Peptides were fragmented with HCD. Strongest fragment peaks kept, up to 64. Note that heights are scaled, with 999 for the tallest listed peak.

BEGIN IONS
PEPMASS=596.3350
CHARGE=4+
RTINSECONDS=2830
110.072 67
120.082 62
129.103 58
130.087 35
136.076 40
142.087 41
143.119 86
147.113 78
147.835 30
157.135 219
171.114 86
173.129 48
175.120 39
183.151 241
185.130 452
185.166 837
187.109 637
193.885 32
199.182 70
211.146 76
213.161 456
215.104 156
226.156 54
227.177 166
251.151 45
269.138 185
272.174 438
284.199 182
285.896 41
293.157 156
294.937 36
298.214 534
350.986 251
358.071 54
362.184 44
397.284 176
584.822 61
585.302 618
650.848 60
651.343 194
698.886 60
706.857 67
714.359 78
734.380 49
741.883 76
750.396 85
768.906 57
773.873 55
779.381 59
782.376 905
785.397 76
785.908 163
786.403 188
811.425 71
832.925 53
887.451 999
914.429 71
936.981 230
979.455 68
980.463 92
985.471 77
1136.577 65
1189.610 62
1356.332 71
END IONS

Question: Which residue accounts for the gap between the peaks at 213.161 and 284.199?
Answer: They sit 71.038 apart, and that matches alanine (A) (residue mass 71.037).

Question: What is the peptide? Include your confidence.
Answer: VLAIIVPIPKSHEAEAEPSEPR
ID confidence: 99%

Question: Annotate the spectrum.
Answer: {"175.12": "y1+ +R", "272.17": "y2+ +P", "585.30": "y5+ +PSE", "293.16": "y5++", "914.43": "y8+ +EAE", "985.47": "y9+ +A", "782.38": "y14++", "887.45": "y16++ +PI", "936.98": "y17++ +V", "213.16": "b2+ +VL", "284.20": "b3+ +A", "397.28": "b4+ +I", "773.87": "y14-NH3++", "185.17": "a2+", "157.14": "int. LA-CO", "183.15": "int. PI-CO", "185.13": "int. LA", "199.18": "int. II-CO", "211.15": "int. PI", "226.16": "int. PK", "227.18": "int. II", "298.21": "int. LAI", "110.07": "immonium H"}

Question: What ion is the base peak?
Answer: The peak at m/z 887.451 is the ion y16++, which here means the last 16 residues (PIPKSHEAEAEPSEPR), charge 2+.